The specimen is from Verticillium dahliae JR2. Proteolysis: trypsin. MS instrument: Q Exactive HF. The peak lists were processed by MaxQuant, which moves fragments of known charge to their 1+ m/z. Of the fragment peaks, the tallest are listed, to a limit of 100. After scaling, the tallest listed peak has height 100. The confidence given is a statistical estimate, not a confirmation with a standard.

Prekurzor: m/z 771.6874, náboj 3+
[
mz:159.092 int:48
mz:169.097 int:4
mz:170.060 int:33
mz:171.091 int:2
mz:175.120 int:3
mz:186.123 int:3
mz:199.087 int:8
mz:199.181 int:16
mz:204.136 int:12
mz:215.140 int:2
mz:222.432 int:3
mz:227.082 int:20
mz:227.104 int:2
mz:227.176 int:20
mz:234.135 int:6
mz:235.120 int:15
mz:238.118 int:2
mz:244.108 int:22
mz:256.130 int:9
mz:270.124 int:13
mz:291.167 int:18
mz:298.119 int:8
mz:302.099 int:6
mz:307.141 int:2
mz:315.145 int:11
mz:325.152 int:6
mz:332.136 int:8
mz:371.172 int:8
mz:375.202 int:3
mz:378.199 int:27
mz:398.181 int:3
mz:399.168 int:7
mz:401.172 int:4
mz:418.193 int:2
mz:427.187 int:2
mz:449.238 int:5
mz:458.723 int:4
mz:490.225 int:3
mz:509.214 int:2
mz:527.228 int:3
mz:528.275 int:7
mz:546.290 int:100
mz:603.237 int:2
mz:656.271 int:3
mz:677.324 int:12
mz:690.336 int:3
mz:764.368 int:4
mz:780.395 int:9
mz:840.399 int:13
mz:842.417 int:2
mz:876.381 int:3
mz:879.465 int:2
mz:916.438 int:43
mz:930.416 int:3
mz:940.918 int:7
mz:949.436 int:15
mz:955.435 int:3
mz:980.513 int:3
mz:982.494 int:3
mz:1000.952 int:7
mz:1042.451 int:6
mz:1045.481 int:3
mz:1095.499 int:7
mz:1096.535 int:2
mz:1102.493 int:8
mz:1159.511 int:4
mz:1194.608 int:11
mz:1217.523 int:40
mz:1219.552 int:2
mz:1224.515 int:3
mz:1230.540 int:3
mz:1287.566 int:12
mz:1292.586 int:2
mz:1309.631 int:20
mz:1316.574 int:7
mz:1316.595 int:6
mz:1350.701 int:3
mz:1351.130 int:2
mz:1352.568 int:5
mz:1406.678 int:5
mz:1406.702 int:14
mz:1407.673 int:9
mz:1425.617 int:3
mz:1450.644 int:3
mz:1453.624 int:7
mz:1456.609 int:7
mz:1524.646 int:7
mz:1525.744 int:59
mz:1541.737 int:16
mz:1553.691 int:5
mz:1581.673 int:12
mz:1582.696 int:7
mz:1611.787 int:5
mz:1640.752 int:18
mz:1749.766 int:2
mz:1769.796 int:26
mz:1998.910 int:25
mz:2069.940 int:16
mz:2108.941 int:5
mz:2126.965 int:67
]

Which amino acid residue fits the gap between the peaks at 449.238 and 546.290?
Here the gap is 97.052, a match for proline (P) with its residue mass of 97.053.

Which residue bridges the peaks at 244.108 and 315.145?
Spacing 71.037 -> alanine (A), residue mass 71.037.

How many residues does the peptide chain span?
21 residues in total.

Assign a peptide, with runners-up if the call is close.
WGATQEVVRDESDYMPASSGK (prob. 0.99)

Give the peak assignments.
204.14: y2
291.17: y3
378.20: y4
449.24: y5
546.29: y6
677.32: y7
840.40: y8
1042.45: y10
1640.75: y15
1769.80: y16
949.44: y17(2+)
1998.91: y18
2069.94: y19
2126.97: y20
244.11: b2
315.15: b3
186.12: y2-18
528.28: y6-18
1425.62: y13-17
1524.65: y14-17
940.92: y17-17(2+)
2108.94: y20-18
398.18: b4-18
527.23: b5-17
656.27: b6-17
1749.77: b15-18
169.10: internal PA
238.12: internal PAS-18
256.13: internal PAS
159.09: W immonium

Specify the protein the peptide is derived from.
Hyaluronan/mRNA-binding protein domain-containing protein (BJF96_g4464, A0A2J8E6J3), residues 205 to 225.